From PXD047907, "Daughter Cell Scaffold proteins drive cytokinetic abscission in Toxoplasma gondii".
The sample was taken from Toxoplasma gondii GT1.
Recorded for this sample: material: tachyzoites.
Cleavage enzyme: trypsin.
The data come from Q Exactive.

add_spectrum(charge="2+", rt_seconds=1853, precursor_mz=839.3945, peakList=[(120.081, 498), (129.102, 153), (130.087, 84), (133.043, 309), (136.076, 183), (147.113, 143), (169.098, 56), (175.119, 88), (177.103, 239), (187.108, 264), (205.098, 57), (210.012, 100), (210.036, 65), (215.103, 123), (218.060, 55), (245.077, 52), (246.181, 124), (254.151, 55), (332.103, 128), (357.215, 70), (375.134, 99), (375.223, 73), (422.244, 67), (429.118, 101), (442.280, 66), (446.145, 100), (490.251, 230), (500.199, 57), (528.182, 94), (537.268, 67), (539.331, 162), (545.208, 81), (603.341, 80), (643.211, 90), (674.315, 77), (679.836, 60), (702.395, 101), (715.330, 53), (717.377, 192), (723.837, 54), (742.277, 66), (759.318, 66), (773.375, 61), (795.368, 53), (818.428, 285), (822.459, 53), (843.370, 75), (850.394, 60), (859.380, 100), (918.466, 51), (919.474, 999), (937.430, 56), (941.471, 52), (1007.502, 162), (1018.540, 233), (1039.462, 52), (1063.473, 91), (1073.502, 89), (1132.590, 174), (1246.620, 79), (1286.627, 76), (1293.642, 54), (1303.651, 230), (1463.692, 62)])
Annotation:
147.11,y1 +K
246.18,y2 +V
375.22,y3 +E
490.25,y4 +D
603.34,y5 +I
717.38,y6 +N
818.43,y7 +T
919.47,y8 +T
1018.54,y9 +V
1132.59,y10 +N
1246.62,y11 +N
1303.65,y12 +G
1463.69,y13 +C(cam)
215.10,b2 +DV
375.13,b3 +C(cam)
759.32,b7
129.10,y1-H2O
130.09,y1-NH3
357.22,y3-H2O
1286.63,y12-NH3
723.84,y13-NH3++
528.18,b5-H2O
643.21,b6-NH3
742.28,b7-NH3
187.11,a2
218.06,C(cam)G internal
245.08,DE internal
332.10,C(cam)GN internal
446.15,C(cam)GNN internal
133.04,immonium C(cam)
Shortlist:
1. DVC(cam)GNNVTTNIDEVK - 99%
PTMs: carbamidomethylation on C3
Formula: C67H112N20O28S
Precursor mass error: +4.1 ppm
Intensity explained: 60%
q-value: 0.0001
Taxon: Toxoplasma gondii
Residues the ladder does not order: D1-V2